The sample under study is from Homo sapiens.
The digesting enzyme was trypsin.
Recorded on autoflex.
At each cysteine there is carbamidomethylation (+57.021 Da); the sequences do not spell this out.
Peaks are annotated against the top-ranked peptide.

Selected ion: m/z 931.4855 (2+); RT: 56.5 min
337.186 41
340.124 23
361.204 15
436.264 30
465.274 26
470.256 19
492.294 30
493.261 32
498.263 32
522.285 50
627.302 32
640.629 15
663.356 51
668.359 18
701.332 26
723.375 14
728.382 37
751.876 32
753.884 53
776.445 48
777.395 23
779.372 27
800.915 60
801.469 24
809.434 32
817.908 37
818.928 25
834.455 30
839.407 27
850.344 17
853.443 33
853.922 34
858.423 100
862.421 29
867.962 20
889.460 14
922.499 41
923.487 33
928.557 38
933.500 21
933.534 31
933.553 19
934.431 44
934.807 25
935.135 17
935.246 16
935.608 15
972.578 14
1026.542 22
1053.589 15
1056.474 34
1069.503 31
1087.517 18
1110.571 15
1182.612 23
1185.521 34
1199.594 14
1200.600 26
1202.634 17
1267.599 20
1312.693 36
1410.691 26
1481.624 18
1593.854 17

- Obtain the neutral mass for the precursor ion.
  1860.956 Da, calculated as (m/z − 1.00728) × 2.

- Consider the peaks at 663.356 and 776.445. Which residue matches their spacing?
  The observed gap, 113.089, agrees with the residue mass of leucine or isoleucine (L/I), 113.084.

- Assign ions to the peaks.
  y3 +VDK at 361.204; y4 +H at 498.263; y10 at 1199.594; y11 +L at 1312.693; y13++ +HG at 753.884; y15++ +GA at 817.908; y16++ +A at 853.443; b6 at 493.261; b8 +GL at 663.356; b9 +L at 776.445; b16++ at 800.915; b17++ +D at 858.423; y9-NH3 at 1069.503; int(SDH) at 340.124

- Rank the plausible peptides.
  #1 GVAGAHGLLCLLSDHVDK (99%)

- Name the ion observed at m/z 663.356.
  The peak at m/z 663.356 comes from b8, that is, the first 8 residues (GVAGAHGL), charge 1+.

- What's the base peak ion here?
  The ion at m/z 858.423 is b17++, corresponding to the first 17 residues (GVAGAHGLLCLLSDHVD), charge 2+.

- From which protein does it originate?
  Glyoxylate reductase/hydroxypyruvate reductase (GRHPR, Q9UBQ7), residues 48 to 65.

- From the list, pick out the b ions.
  b6, b8, b9, b16 and b17.